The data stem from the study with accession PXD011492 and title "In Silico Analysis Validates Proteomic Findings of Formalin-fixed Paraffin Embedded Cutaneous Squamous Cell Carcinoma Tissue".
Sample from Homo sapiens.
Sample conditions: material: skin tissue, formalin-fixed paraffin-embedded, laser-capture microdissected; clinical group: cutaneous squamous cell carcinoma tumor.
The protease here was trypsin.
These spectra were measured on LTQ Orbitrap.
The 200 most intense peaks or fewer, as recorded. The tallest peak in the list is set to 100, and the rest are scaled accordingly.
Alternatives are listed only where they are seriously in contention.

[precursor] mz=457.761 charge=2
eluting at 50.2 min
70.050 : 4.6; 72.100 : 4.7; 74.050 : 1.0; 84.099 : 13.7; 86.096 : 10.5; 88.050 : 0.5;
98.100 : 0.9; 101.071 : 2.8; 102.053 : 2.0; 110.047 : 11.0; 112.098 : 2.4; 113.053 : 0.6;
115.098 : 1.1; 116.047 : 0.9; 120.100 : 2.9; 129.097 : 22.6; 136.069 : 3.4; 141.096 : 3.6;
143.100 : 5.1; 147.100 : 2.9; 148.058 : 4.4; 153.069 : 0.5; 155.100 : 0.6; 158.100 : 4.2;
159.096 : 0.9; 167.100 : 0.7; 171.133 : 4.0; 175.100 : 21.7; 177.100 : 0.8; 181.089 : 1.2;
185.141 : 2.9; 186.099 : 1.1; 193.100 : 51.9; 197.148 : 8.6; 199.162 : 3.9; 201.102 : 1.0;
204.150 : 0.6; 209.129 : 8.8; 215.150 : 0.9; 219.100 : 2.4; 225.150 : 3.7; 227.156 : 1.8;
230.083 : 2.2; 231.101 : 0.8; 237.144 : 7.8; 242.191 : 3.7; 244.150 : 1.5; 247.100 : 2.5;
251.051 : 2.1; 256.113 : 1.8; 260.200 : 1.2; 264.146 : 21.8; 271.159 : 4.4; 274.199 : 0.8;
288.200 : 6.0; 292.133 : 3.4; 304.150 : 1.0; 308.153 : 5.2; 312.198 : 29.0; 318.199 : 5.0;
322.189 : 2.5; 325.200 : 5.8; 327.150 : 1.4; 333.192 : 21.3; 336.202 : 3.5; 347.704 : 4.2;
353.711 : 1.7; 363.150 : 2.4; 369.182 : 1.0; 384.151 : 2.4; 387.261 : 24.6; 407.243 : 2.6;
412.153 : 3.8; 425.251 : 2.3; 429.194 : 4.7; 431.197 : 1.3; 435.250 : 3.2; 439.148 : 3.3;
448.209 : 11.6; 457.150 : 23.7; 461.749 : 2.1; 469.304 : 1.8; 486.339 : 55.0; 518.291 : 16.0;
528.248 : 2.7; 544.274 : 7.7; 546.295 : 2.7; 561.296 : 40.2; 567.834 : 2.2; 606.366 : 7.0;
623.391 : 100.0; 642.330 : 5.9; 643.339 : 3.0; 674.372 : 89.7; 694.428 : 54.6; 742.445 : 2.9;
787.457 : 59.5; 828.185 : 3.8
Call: [Carbamidomethyl]-YAHVVLR (strong)
Formula: C42H67N13O10
Intensity explained: 39%
Cleavages seen: 5 of 6
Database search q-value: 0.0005
Protein match: Small ribosomal subunit protein uS13 (RPS18, P62269)
Position in protein: 40-46
Taxon: Homo sapiens
Neutral mass: 913.507 Da
Order not shown by the fragments: L6-R7
What each peak is:
86.096: imm(L/I)
193.100: a1
288.200: y2
292.133: b2
312.198: y5++
336.202: internal-HVV
387.261: y3
429.194: b3
469.304: y4-NH3
486.339: y4
528.248: b4
606.366: y5-NH3
623.391: y5
694.428: y6